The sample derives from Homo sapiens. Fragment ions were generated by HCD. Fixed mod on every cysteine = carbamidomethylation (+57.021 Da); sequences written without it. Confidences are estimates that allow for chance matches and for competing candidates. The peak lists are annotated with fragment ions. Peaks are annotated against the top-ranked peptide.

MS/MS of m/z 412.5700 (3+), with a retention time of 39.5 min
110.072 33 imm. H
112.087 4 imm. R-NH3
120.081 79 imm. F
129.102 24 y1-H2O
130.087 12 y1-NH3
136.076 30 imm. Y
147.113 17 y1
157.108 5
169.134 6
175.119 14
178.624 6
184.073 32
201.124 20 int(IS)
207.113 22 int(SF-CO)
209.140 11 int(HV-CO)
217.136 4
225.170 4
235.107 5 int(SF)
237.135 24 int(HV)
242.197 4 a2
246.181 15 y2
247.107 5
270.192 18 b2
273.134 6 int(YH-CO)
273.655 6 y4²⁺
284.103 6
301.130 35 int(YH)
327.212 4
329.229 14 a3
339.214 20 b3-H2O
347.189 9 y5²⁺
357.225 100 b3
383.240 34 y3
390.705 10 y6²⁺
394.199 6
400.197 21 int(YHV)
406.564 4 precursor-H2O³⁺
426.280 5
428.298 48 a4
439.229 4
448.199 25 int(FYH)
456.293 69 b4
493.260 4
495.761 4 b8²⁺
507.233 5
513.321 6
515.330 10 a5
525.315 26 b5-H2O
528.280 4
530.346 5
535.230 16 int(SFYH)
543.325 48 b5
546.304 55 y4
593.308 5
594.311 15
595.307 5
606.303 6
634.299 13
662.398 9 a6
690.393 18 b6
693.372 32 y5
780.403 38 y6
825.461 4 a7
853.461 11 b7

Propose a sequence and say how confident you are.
{"RISVSFYHVK": "very strong"}

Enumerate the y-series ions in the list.
y1, y2, y3, y4, y5 and y6.

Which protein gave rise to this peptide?
Eukaryotic translation initiation factor 3 subunit B (EIF3B, P55884), residues 586 to 595.

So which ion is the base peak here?
The peak at m/z 357.225 is b3: the first 3 residues (RIS), charge 1+.